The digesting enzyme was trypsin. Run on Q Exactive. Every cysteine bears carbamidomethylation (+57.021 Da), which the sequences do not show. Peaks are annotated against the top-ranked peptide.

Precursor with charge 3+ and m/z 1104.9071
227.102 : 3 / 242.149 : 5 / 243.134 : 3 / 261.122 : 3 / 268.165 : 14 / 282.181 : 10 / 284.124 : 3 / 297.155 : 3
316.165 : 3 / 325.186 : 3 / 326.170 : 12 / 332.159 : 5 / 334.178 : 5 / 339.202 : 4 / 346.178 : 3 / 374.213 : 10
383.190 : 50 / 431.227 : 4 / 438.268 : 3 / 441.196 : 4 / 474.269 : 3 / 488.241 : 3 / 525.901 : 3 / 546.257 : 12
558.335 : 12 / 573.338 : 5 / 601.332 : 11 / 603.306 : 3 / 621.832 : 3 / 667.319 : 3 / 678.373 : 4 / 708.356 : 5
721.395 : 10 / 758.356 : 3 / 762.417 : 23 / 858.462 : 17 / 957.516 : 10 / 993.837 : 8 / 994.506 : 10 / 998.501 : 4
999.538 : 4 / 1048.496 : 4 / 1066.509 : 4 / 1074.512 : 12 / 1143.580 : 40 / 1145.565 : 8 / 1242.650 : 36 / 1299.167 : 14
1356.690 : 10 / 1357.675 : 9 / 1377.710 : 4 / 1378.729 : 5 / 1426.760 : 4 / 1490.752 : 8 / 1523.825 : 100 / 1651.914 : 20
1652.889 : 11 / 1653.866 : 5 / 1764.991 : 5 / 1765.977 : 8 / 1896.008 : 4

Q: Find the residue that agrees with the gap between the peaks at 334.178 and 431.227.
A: Gap of 97.049 observed, consistent with residue mass 97.053 for proline (P).

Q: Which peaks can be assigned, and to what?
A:
242.149 internal-LQ
261.122 internal-YP
268.165 internal-PAV
282.181 internal-PAI
297.155 internal-QPA
316.165 b3-H2O
326.170 internal-DPL
332.159 internal-YPA
334.178 b3
339.202 internal-LQP
346.178 internal-TML
374.213 y3
383.190 internal-PAVD
431.227 b4
438.268 internal-PAIVG
441.196 internal-DPLD
558.335 y5
573.338 a6
601.332 b6
621.832 y11 2+
678.373 y12 2+
721.395 y6
762.417 y14 2+
858.462 y7
957.516 y8
993.837 y28 3+
1143.580 y10
1242.650 y11
1299.167 y24 2+
1356.690 y25 2+
1426.760 y13
1523.825 y14
1764.991 y16
1896.008 y17

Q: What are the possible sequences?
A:
1) GIYPAVDPLDSTSTMLQPAIVGEVHYAIAQR | fairly high